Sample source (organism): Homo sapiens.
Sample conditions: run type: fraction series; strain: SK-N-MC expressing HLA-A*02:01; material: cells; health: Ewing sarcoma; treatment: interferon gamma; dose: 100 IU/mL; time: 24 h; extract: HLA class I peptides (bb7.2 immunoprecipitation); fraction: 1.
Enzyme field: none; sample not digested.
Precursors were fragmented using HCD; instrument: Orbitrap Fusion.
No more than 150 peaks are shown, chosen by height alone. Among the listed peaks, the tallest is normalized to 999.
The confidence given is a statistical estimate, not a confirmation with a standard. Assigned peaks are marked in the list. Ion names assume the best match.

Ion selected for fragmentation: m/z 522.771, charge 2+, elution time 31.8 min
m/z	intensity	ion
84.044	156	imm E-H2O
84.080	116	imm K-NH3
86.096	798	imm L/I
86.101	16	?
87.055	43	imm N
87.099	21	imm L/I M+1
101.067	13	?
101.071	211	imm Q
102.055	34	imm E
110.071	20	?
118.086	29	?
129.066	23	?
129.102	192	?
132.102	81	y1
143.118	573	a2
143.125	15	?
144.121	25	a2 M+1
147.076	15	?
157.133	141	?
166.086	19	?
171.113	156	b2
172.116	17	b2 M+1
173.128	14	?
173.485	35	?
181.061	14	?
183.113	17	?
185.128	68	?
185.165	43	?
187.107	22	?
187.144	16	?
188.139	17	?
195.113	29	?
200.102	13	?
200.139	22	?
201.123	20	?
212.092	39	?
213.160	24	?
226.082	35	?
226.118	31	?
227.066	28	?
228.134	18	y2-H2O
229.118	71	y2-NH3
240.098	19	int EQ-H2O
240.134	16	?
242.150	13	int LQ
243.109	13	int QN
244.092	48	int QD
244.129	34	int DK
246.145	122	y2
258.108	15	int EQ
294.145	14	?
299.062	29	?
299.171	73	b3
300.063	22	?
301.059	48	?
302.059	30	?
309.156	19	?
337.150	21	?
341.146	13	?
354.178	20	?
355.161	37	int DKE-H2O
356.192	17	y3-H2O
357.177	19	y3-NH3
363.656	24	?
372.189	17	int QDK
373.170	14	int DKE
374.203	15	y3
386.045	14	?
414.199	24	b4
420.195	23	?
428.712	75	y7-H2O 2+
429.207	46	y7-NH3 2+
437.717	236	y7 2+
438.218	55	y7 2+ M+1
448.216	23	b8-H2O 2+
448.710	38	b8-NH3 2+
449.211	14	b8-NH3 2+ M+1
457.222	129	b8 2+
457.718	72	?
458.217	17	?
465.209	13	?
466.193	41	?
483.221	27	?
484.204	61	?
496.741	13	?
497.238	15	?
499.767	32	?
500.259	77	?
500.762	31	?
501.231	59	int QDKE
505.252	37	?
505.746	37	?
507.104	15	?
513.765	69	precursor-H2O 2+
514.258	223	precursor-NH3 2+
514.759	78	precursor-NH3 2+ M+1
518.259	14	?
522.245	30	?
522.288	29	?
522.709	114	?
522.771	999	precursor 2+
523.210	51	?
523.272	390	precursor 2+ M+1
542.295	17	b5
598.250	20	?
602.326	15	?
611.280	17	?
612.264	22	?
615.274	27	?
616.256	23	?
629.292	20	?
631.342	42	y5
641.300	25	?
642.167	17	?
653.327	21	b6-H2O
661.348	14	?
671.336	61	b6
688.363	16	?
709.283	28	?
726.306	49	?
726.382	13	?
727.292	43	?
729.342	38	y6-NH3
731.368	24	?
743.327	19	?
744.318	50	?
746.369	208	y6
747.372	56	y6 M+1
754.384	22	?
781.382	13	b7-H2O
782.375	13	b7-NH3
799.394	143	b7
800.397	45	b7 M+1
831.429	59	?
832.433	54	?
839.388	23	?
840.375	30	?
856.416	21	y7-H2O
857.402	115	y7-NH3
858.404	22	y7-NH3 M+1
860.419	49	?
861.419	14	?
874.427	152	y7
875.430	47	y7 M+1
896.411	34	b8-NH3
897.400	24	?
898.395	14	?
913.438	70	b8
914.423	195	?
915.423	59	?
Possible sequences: {"GLQDKEQNL": "99%"}
Calculated mass: 1043.5247 Da | Cleavages seen: 7 of 8 | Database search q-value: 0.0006 | Source protein: Zinc finger C3H1 domain-containing protein (ZFC3H1, O60293) | Position in protein: 339-347 | Species: Homo sapiens | Order taken from the database: G1-L2